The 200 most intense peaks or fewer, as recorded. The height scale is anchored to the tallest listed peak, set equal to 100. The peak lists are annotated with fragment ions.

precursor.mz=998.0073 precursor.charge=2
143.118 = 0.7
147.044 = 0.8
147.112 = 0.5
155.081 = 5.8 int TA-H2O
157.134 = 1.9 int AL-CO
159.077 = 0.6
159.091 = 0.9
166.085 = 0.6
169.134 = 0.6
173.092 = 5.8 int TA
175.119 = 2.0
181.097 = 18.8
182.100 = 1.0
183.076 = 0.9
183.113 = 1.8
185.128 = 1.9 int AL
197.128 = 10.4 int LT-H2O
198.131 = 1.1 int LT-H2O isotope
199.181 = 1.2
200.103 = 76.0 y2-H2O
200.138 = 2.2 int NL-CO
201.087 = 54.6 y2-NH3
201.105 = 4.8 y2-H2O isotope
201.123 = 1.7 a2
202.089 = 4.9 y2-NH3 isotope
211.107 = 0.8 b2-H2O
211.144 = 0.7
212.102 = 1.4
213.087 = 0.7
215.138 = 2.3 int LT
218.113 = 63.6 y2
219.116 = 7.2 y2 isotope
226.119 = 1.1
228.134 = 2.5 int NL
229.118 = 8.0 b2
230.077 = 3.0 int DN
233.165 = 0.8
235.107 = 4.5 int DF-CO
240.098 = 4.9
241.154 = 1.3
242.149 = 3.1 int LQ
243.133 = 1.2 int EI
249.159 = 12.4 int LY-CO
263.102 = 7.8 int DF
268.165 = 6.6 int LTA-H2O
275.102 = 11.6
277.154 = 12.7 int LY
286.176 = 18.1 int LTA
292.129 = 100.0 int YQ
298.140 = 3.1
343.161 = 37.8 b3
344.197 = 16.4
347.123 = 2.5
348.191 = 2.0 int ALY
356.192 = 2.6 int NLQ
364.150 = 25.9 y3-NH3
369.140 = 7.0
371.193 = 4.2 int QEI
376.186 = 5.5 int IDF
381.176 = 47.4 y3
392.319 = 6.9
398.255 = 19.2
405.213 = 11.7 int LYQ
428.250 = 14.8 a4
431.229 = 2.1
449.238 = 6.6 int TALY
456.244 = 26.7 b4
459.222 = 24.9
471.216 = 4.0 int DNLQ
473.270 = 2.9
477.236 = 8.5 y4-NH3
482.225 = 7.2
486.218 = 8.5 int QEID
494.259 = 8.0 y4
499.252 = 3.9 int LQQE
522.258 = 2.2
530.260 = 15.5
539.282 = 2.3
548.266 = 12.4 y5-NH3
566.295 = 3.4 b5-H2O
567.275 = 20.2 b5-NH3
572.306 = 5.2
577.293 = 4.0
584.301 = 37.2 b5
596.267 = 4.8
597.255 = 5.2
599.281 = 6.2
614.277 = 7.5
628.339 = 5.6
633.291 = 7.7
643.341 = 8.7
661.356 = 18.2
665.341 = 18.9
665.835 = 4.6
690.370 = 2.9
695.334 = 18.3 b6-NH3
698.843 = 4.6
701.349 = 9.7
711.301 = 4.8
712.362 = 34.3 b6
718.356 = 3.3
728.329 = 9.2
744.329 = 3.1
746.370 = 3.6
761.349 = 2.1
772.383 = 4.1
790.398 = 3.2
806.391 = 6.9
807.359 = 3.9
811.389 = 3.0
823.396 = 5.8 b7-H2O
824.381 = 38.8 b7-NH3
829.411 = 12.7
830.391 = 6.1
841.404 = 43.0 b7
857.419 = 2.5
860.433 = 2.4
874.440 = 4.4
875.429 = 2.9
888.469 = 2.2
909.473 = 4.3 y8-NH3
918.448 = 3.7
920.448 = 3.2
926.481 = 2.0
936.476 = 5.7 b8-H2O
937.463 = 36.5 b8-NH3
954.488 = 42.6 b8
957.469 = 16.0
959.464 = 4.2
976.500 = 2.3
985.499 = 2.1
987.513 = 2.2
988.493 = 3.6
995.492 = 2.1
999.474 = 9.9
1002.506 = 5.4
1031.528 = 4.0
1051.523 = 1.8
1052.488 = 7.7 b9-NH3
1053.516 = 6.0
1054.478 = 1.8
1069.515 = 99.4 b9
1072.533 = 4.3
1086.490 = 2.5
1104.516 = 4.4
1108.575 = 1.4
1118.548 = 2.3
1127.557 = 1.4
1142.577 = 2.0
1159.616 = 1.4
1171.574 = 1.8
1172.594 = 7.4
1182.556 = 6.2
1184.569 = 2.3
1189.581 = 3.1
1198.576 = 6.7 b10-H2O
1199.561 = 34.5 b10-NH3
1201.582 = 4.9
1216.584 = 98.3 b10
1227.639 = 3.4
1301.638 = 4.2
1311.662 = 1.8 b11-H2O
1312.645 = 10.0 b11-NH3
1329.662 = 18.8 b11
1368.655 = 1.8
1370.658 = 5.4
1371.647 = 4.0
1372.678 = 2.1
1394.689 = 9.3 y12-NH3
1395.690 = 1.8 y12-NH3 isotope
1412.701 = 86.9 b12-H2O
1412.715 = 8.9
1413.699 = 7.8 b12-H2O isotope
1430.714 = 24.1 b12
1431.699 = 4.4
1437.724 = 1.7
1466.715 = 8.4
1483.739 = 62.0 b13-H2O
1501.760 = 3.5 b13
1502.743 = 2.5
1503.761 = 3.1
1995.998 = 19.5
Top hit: LDNLQQEIDFLTALYQA (0.99)
Mods: none; Error: +0.2 ppm; Backbone bonds with an ion: 14 of 16; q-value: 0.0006; From protein: Keratin, type II cytoskeletal 1 (KRT1, P04264); Location: 305-321; Neutral mass: 1994.000 Da; Cleavage: one end was not made by the enzyme; Residues the ladder does not order: L1-D2, Q16-A17

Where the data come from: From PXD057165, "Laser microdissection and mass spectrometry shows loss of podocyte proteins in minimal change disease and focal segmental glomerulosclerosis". Sampled organism(s): Homo sapiens. For digestion, trypsin was used. The peptides were measured on Q Exactive.